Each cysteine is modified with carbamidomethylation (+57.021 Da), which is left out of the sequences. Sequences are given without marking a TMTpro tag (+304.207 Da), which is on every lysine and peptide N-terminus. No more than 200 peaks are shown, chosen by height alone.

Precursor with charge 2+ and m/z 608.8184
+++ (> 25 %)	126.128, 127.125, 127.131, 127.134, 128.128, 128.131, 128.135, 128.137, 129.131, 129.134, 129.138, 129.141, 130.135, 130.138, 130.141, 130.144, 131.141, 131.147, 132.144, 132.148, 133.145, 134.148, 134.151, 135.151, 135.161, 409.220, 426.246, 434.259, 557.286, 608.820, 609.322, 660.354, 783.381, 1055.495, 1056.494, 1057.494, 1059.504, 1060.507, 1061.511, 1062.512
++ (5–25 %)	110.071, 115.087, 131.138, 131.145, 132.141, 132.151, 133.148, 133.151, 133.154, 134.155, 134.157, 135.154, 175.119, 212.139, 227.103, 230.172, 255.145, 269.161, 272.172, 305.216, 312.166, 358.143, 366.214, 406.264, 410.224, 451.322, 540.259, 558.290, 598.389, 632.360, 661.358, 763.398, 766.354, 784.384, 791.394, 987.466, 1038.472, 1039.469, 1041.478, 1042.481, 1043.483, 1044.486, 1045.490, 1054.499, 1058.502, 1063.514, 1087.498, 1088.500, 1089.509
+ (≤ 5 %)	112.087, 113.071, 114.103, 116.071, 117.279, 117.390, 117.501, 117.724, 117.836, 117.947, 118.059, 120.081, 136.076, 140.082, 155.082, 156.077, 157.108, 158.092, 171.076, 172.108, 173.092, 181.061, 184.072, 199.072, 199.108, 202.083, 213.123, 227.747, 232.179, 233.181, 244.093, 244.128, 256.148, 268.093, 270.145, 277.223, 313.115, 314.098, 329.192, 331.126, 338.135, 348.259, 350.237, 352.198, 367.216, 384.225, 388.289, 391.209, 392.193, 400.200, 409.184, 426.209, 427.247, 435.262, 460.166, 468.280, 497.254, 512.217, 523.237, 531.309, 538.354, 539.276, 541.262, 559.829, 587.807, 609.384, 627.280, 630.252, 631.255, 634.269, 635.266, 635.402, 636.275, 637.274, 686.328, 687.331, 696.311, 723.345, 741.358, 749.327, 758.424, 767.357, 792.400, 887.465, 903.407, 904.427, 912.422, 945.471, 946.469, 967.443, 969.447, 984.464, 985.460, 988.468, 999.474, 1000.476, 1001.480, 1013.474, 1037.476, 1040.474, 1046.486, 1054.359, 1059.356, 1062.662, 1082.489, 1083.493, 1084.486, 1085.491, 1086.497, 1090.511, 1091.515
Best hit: EPEMPGPR
Confidence: 0.99
PTMs: only the fixed ones
Precursor mass error: -1.6 ppm
Cleavages seen: 7 of 7
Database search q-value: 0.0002
From protein: Protein DEK (DEK, P35659)
Location: 22-29
Taxon: Homo sapiens
Order not fixed by the main ion series: none
Assignments: 175.119 [y1] | 272.172 [y2] | 329.192 [y3] | 426.246 [y4] | 557.286 [y5] | 686.328 [y6] | 783.381 [y7] | 392.193 [y7++] | 434.259 [b1] | 531.309 [b2] | 660.354 [b3] | 791.394 [b4] | 945.471 [b6] | 157.108 [y1-H2O] | 158.092 [y1-NH3] | 255.145 [y2-NH3] | 312.166 [y3-NH3] | 409.220 [y4-NH3] | 540.259 [y5-NH3] | 766.354 [y7-NH3] | 406.264 [a1] | 632.360 [a3] | 763.398 [a4] | 608.820 [prec++] | 358.143 [internal-PEM] | 512.217 [internal-PEMPG] | 112.087 [imm(R-NH3)] | 305.216 [cleaved tag] | 126.128 [reporter] | 127.125 [reporter] | 127.131 [reporter] | 127.134 [reporter] | 128.128 [reporter] | 128.131 [reporter] | 128.135 [reporter] | 128.137 [reporter] | 129.131 [reporter] | 129.134 [reporter] | 129.138 [reporter] | 129.141 [reporter] | 130.135 [reporter] | 130.138 [reporter] | 130.141 [reporter] | 130.144 [reporter] | 131.138 [reporter] | 131.141 [reporter] | 131.145 [reporter] | 131.147 [reporter] | 132.141 [reporter] | 132.144 [reporter] | 132.148 [reporter] | 132.151 [reporter] | 133.145 [reporter] | 133.148 [reporter] | 133.151 [reporter] | 133.154 [reporter] | 134.148 [reporter] | 134.151 [reporter] | 134.155 [reporter] | 134.157 [reporter] | 135.151 [reporter] | 135.154 [reporter] | 135.161 [reporter] | 256.148 [y2-NH3 isotope] | 410.224 [y4-NH3 isotope] | 427.247 [y4 isotope] | 435.262 [b1 isotope] | 541.262 [y5-NH3 isotope] | 558.290 [y5 isotope] | 609.322 [prec++ isotope] | 661.358 [b3 isotope] | 687.331 [y6 isotope] | 767.357 [y7-NH3 isotope] | 784.384 [y7 isotope] | 792.400 [b4 isotope] | 946.469 [b6 isotope]

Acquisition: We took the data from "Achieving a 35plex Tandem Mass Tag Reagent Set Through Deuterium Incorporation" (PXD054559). The sample material stems from Homo sapiens. Sample details: material: cells. The digestion used trypsin. Fragmentation technique: HCD.